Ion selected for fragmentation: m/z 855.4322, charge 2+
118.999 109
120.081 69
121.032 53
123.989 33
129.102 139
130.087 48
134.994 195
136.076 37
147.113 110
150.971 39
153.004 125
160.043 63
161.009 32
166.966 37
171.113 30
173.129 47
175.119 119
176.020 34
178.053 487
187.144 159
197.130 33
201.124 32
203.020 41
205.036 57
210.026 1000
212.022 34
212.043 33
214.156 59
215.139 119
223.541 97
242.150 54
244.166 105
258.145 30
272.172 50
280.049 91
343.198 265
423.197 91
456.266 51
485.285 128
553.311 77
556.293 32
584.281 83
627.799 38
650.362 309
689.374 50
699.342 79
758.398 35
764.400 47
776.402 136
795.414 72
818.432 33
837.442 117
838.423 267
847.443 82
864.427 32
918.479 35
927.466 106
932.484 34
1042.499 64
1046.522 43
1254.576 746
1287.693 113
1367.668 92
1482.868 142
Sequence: TLQLPDDYNPPPPSR [very high]
Modified residues: none; Theoretical neutral mass: 1708.8420 Da; Precursor mass error: +4.6 ppm; Explained intensity: 20%; Bond coverage: 9 of 14; Protein match: Recyclin-1 (RCY1, P39531); Position in protein: 663-677; Protein's organism: Saccharomyces cerevisiae; Observed mass: 1708.850 Da; Residues the ladder does not order: T1-L2, P5-D6, P11-S14
Labelled peaks:
- 136.076: immonium Y
- 175.119: y1
- 187.144: a2
- 197.130: b2-H2O
- 215.139: b2
- 343.198: b3
- 553.311: y5
- 627.799: y11++
- 650.362: y6
- 764.400: y7
- 927.466: y8
- 1042.499: y9
- 1367.668: y12

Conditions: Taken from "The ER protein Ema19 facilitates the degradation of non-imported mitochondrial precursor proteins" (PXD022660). Species in the dataset: Chlamydomonas reinhardtii and Saccharomyces cerevisiae. Yeast grown in full glucose medium, glass-bead lysis, GFP-Trap pull-down, on-bead trypsin digest, C18 stage tips; 30 cm C18 column, 90 min gradient, Q Exactive HF, data-dependent top15 HCD. The sample: material: cell lysate; medium: full medium with 2% glucose; extract: GFP-Trap co-immunoprecipitation, on-bead tryptic digest. Proteolytic enzyme: trypsin. Acquisition instrument: Q Exactive HF. Processing: isotope clusters collapsed and converted to charge 1; other peaks left as measured.